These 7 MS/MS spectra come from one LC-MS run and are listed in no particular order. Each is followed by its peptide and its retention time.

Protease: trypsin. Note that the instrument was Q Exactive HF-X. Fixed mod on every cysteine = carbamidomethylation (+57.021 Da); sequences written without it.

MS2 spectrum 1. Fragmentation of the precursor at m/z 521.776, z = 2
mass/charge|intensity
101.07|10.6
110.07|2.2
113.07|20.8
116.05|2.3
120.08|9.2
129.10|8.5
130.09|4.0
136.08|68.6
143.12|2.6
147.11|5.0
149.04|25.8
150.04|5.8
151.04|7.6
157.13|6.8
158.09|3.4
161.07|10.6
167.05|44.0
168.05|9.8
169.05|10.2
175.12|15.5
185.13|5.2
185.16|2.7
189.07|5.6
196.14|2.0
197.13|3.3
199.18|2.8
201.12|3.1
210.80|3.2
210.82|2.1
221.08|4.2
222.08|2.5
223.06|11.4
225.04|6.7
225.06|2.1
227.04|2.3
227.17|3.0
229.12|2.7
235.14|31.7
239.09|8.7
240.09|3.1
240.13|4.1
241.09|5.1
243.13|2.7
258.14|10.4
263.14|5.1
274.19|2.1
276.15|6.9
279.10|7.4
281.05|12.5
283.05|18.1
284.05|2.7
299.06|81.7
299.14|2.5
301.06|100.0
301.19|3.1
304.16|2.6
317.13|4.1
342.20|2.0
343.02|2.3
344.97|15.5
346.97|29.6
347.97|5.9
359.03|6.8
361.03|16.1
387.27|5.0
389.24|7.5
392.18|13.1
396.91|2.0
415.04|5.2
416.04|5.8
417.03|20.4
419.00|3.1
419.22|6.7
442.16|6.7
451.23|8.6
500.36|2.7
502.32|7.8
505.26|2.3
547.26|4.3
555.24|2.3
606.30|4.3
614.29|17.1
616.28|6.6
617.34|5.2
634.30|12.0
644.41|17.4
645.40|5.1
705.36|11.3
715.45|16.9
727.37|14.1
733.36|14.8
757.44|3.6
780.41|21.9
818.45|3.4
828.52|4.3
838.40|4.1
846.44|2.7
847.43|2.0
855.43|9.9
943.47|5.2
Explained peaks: [(147.11, "y(1) +K"), (276.15, "y(2) +E"), (389.24, "y(3) +L"), (502.32, "y(4) +L"), (617.34, "y(5) +D"), (780.41, "y(6) +Y"), (943.47, "y(7) +Y"), (263.14, "b(2) +VY"), (129.10, "y(1)-H2O"), (130.09, "y(1)-NH3"), (258.14, "y(2)-H2O"), (235.14, "a(2)"), (136.08, "immonium Y")]
Hits:
1. VYYDLLEK | high
RT: 41.4 min

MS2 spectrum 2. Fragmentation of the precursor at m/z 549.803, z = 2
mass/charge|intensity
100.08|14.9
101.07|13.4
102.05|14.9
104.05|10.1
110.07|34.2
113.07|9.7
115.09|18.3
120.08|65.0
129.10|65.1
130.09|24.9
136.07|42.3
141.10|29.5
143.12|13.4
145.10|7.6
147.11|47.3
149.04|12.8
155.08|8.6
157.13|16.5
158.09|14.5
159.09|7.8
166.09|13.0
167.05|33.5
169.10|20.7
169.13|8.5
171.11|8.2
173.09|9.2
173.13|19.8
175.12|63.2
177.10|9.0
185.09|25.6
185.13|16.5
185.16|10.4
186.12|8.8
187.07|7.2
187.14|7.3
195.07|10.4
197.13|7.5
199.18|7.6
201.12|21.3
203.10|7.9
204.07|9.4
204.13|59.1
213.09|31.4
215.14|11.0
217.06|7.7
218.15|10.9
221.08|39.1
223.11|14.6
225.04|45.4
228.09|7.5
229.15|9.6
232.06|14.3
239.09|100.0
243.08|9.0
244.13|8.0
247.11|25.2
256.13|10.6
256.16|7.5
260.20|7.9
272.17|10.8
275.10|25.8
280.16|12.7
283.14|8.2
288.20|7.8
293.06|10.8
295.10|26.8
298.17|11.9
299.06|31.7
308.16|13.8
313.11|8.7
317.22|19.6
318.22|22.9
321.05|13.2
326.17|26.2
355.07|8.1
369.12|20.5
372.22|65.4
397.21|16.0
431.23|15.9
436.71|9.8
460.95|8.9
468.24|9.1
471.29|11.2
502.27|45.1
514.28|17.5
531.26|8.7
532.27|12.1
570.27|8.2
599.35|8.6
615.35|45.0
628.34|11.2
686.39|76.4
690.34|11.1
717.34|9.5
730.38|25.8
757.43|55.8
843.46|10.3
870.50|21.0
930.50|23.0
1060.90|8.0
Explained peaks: [(147.11, "y(1) +K"), (218.15, "y(2) +A"), (372.22, "y(4) +PG"), (471.29, "y(5) +V"), (599.35, "y(6) +Q"), (730.38, "y(7) +M"), (843.46, "y(8) +I"), (930.50, "y(9) +S"), (514.28, "y(10)(2+) +P"), (169.10, "b(2) +AP"), (256.13, "b(3) +S"), (129.10, "y(1)-H2O"), (130.09, "y(1)-NH3"), (201.12, "y(2)-NH3"), (141.10, "a(2)"), (101.07, "immonium Q"), (104.05, "immonium M")]
Hits:
1. APSIMQVPGAK | high
RT: 35.1 min

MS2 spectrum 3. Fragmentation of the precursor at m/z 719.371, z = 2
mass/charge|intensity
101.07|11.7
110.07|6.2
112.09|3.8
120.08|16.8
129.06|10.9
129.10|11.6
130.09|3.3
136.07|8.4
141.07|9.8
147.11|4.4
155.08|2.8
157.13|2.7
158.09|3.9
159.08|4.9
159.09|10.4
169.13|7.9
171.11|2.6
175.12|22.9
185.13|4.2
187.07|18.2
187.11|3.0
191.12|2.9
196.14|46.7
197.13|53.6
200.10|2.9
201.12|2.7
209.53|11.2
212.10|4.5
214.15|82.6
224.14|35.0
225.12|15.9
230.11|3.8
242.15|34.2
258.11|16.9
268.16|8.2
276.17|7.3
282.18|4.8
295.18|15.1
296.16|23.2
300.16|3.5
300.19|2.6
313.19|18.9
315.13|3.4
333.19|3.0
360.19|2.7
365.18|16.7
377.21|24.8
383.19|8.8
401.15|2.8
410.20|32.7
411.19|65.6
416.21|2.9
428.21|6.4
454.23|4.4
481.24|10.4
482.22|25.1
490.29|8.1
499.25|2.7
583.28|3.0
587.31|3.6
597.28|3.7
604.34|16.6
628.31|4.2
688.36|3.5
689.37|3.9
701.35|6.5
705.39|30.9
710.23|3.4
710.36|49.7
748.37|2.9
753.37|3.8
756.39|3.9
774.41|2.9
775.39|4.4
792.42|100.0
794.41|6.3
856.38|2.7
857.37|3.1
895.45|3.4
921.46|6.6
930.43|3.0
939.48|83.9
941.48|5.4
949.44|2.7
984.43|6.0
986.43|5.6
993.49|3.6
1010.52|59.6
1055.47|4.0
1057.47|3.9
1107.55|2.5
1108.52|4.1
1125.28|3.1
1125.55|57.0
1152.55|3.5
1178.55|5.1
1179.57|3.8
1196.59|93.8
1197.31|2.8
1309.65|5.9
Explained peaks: [(175.12, "y(1) +R"), (276.17, "y(2) +T"), (377.21, "y(3) +T"), (604.34, "y(5) +NI"), (705.39, "y(6) +T"), (792.42, "y(7) +S"), (939.48, "y(8) +F"), (1010.52, "y(9) +A"), (1125.55, "y(10) +D"), (1196.59, "y(11) +A"), (242.15, "b(2) +QL"), (313.19, "b(3) +A"), (428.21, "b(4) +D"), (499.25, "b(5) +A"), (158.09, "y(1)-NH3"), (360.19, "y(3)-NH3"), (587.31, "y(5)-NH3"), (688.36, "y(6)-NH3"), (774.41, "y(7)-H2O"), (775.39, "y(7)-NH3"), (993.49, "y(9)-NH3"), (1107.55, "y(10)-H2O"), (1108.52, "y(10)-NH3"), (224.14, "b(2)-H2O"), (225.12, "b(2)-NH3"), (295.18, "b(3)-H2O"), (296.16, "b(3)-NH3"), (410.20, "b(4)-H2O"), (411.19, "b(4)-NH3"), (481.24, "b(5)-H2O"), (482.22, "b(5)-NH3"), (628.31, "b(6)-H2O"), (930.43, "b(9)-H2O"), (101.07, "a(1)"), (214.15, "a(2)"), (710.36, "prec-H2O(2+)"), (157.13, "int LA-CO"), (159.08, "int AD-CO"), (185.13, "int LA"), (187.07, "int AD"), (258.11, "int ADA"), (300.16, "int LAD"), (416.21, "int STNI"), (112.09, "immonium R-NH3"), (120.08, "immonium F")]
Hits:
1. QLADAFSTNITTR | high
RT: 40.1 min

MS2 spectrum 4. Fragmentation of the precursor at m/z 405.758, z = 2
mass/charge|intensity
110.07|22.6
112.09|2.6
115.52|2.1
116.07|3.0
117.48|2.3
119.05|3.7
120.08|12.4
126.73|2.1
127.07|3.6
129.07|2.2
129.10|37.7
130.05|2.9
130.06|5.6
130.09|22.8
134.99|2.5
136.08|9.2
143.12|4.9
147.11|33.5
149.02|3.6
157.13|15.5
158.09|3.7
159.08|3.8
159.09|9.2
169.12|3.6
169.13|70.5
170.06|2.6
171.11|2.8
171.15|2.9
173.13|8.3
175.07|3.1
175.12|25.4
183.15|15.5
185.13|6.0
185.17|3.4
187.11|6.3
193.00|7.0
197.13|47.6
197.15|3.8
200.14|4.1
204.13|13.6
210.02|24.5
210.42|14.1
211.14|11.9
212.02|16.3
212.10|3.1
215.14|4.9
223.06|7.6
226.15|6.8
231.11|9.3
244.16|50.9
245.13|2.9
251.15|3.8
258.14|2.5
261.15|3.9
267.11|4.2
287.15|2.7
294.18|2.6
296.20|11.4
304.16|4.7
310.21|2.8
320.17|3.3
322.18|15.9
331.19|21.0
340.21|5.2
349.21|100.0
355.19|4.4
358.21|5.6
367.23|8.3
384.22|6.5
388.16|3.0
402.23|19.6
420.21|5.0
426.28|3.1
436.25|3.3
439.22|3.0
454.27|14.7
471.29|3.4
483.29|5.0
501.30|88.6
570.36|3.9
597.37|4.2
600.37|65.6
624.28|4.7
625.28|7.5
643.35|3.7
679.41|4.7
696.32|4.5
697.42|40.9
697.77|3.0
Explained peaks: [(147.11, "y(1) +K"), (244.16, "y(2) +P"), (331.19, "y(3) +S"), (402.23, "y(4) +A"), (501.30, "y(5) +V"), (600.37, "y(6) +V"), (697.42, "y(7) +P"), (349.21, "y(7)(2+)"), (211.14, "b(2) +IP"), (310.21, "b(3) +V"), (129.10, "y(1)-H2O"), (130.09, "y(1)-NH3"), (226.15, "y(2)-H2O"), (384.22, "y(4)-H2O"), (483.29, "y(5)-H2O"), (679.41, "y(7)-H2O"), (340.21, "y(7)-H2O(2+)"), (183.15, "a(2)"), (143.12, "int VA-CO"), (159.08, "int AS"), (169.13, "int PV-CO"), (171.11, "int VA"), (197.13, "int PV"), (258.14, "int VAS"), (296.20, "int PVV"), (355.19, "int VASP"), (367.23, "int PVVA"), (454.27, "int PVVAS")]
Hits:
1. IPVVASPK | high
RT: 26.8 min

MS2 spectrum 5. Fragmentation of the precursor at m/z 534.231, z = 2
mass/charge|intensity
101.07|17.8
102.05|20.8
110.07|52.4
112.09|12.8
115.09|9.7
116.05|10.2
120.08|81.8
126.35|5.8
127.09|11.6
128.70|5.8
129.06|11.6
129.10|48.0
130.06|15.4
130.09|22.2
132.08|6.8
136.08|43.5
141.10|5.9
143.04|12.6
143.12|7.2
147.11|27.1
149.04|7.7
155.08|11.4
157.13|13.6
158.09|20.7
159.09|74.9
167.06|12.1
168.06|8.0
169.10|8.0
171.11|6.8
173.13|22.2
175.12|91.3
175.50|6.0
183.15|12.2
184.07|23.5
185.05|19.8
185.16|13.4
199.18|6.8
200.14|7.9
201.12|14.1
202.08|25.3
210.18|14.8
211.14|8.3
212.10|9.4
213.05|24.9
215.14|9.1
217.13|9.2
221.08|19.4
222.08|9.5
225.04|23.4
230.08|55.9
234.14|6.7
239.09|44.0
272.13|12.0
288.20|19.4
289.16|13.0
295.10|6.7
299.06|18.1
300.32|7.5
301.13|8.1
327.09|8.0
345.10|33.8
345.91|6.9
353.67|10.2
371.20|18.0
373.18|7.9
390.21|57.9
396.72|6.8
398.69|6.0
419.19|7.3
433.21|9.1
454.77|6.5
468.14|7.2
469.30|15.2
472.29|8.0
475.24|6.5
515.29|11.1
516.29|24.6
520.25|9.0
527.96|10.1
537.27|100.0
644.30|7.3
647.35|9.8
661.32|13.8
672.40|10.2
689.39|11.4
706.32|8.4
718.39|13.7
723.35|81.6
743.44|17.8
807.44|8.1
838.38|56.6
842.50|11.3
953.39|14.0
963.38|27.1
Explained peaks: [(175.12, "y(1) +R"), (289.16, "y(2) +N"), (390.21, "y(3) +T"), (537.27, "y(4) +F"), (723.35, "y(5) +W"), (838.38, "y(6) +D"), (230.08, "b(2) +ND"), (345.10, "b(3) +D"), (158.09, "y(1)-NH3"), (272.13, "y(2)-NH3"), (373.18, "y(3)-NH3"), (520.25, "y(4)-NH3"), (706.32, "y(5)-NH3"), (353.67, "y(5)-NH3(2+)"), (213.05, "b(2)-NH3"), (327.09, "b(3)-H2O"), (202.08, "a(2)"), (112.09, "immonium R-NH3"), (120.08, "immonium F"), (159.09, "immonium W")]
Hits:
1. NDDWFTNR | high
RT: 38.7 min

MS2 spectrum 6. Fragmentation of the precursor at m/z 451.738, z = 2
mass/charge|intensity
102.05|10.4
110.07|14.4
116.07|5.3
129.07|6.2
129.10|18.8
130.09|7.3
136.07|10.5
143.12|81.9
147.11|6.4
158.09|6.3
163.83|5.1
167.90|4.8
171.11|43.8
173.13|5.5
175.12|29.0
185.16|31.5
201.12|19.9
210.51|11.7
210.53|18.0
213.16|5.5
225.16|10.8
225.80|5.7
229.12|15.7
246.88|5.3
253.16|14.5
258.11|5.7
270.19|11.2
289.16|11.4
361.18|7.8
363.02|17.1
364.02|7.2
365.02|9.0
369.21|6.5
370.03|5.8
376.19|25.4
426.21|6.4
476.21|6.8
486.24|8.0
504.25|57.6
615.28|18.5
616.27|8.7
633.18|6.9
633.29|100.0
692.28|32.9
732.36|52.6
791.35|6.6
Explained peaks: [(175.12, "y(1) +R"), (289.16, "y(2) +N"), (376.19, "y(3) +S"), (504.25, "y(4) +Q"), (633.29, "y(5) +E"), (732.36, "y(6) +V"), (171.11, "b(2) +GL"), (158.09, "y(1)-NH3"), (486.24, "y(4)-H2O"), (615.28, "y(5)-H2O"), (616.27, "y(5)-NH3"), (143.12, "a(2)"), (185.16, "int LV-CO"), (201.12, "int VE-CO"), (213.16, "int LV"), (229.12, "int VE"), (102.05, "immonium E")]
Hits:
1. GLVEQSNR | high
RT: 19.5 min

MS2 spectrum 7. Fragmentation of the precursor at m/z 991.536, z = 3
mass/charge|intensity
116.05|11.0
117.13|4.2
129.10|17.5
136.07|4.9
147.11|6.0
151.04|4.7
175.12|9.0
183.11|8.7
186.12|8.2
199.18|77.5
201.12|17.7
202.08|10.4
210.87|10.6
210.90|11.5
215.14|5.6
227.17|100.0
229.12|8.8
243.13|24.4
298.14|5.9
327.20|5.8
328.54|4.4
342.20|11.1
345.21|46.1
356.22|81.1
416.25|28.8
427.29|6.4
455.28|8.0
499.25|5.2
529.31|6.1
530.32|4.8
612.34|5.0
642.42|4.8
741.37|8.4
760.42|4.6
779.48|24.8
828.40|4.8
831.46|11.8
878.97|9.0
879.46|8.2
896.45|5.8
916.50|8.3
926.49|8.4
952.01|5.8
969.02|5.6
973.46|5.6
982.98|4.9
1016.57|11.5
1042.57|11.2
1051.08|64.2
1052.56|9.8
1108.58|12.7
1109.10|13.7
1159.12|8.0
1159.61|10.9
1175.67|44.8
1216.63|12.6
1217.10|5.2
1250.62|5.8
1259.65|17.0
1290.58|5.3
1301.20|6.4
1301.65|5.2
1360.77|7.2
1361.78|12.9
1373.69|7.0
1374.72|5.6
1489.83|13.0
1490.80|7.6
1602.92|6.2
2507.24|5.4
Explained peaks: [(147.11, "y(1) +K"), (345.21, "y(3) +PT"), (416.25, "y(4) +A"), (642.42, "y(6) +LL"), (779.48, "y(7) +H"), (1175.67, "y(11)"), (1360.77, "y(13) +GK"), (1489.83, "y(14) +E"), (1602.92, "y(15) +L"), (916.50, "y(17)(2+) +TQ"), (1051.08, "y(20)(2+) +PTA"), (1108.58, "y(21)(2+) +D"), (1159.12, "y(22)(2+) +T"), (1259.65, "y(24)(2+) +SN"), (227.17, "b(2) +IL"), (356.22, "b(3) +E"), (455.28, "b(4) +V"), (129.10, "y(1)-H2O"), (327.20, "y(3)-H2O"), (1042.57, "y(20)-NH3(2+)"), (199.18, "a(2)"), (427.29, "a(4)"), (186.12, "int GK"), (201.12, "int EV-CO"), (202.08, "int SN"), (215.14, "int LE-CO"), (229.12, "int EV"), (243.13, "int LE"), (342.20, "int LEV"), (499.25, "int PTATQ"), (612.34, "int PTATQL")]
Hits:
1. ILEVSNTDPTATQLEGKPLADHLLAPTK | high
RT: 42.6 min